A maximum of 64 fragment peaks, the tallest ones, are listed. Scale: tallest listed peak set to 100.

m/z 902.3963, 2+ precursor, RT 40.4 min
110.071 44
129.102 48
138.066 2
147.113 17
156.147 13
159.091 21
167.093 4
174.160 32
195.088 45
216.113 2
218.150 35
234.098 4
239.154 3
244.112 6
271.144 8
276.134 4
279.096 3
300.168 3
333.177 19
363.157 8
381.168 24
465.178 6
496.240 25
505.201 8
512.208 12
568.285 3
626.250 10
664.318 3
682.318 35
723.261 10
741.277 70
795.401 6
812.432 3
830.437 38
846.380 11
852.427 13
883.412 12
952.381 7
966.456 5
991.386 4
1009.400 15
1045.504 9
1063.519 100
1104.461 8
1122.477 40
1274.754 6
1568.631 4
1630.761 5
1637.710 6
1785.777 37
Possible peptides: {"HGWMNDPNGLWYDAK": "99%"}
Modified residues: none | Calculated mass: 1802.7835 Da | Bond coverage: 12 of 14 | Neutral mass: 1802.778 Da | Stretches of unproven order: H1-G2, P7-N8
Fragment annotation: {"110.07": "imm. H", "129.10": "y_1-H2O+", "147.11": "y_1+", "159.09": "imm. W", "167.09": "a_2+", "195.09": "b_2+", "218.15": "y_2+", "279.10": "YD internal", "300.17": "LW internal", "333.18": "y_3+", "363.16": "b_3-H2O+", "381.17": "b_3+", "465.18": "WYD internal", "496.24": "y_4+", "505.20": "b_9++", "512.21": "b_4+", "568.29": "PNGLW internal", "626.25": "b_5+", "682.32": "y_5+", "723.26": "b_6-H2O+", "741.28": "b_6+", "795.40": "y_6+", "852.43": "y_7+", "952.38": "b_8+", "991.39": "b_9-H2O+", "1009.40": "b_9+", "1045.50": "y_9-H2O+", "1063.52": "y_9+", "1104.46": "b_10-H2O+", "1122.48": "b_10+", "1568.63": "b_13-H2O+"}

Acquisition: The protease used was trypsin.